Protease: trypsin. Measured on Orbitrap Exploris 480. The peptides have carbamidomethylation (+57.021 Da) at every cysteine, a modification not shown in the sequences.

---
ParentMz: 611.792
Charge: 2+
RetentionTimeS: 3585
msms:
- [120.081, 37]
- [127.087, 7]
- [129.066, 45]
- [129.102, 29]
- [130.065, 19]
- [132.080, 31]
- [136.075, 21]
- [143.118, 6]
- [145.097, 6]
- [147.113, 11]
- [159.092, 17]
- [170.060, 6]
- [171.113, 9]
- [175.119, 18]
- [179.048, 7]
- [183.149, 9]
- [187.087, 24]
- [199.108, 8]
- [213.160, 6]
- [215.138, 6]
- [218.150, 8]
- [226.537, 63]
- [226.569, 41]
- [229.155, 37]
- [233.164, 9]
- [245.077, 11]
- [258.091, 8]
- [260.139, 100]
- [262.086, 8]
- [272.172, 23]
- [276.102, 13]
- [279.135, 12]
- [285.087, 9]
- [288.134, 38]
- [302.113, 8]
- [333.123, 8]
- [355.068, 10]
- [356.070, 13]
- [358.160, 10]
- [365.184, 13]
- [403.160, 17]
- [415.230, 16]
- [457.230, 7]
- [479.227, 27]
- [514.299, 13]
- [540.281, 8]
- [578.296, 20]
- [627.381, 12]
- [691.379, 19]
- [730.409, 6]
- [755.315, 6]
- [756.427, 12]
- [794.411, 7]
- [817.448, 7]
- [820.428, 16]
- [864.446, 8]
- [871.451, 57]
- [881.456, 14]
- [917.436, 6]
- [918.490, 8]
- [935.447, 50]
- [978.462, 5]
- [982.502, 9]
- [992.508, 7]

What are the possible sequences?
TWDELVNM(+15.99)AK
Conf.: very strong, 99%

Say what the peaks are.
y1 at 147.113, y2 at 218.150, y3 at 365.184, y4 at 479.227, y5 at 578.296, y6 at 691.379, y7 at 820.428, y8 at 935.447, b2 at 288.134, b3 at 403.160, y1-H2O at 129.102, y4-CH4SO at 415.230, y5-CH4SO at 514.299, y6-CH4SO at 627.381, y7-CH4SO at 756.427, y8-CH4SO at 871.451, y8-H2O at 917.436, a2 at 260.139, internal-NM(+15.99)A at 333.123, internal-DEL at 358.160, internal-DELV at 457.230, Imm-W at 159.092

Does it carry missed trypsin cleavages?
The peptide contains none.

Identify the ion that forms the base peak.
The peak at m/z 260.139 is assigned to a2, which represents the first 2 residues (TW), charge 1+, minus CO.

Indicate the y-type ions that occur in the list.
y1, y2, y3, y4, y5, y6, y7 and y8.

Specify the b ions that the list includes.
b2 and b3.